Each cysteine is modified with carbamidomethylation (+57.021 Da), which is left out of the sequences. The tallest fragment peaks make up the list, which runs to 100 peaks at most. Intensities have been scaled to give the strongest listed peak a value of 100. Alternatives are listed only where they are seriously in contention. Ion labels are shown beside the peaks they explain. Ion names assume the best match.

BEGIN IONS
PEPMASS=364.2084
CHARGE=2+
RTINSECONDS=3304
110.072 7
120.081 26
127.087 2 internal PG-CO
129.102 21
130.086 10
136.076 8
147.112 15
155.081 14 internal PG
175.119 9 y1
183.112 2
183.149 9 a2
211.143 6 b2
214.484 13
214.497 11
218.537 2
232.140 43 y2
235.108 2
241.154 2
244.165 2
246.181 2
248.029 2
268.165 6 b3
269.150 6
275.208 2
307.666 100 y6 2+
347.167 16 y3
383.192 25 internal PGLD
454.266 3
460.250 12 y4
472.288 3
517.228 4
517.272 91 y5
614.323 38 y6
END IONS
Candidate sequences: {"LPGLDGR": 0.99}
Mods: none; Elemental formula: C31H54N10O10; Calculated monoisotopic mass: 726.4024 Da; Backbone bonds with an ion: 6 of 6; From protein: Tryptophan--tRNA ligase (trpS, B9L7H1); Location: 187-193; Stretches of unproven order: none

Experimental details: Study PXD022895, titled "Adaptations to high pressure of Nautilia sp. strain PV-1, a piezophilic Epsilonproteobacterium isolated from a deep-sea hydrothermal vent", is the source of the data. Source species: Nautilia sp. PV-1. Proteins were digested with trypsin. Data acquired on Q Exactive HF.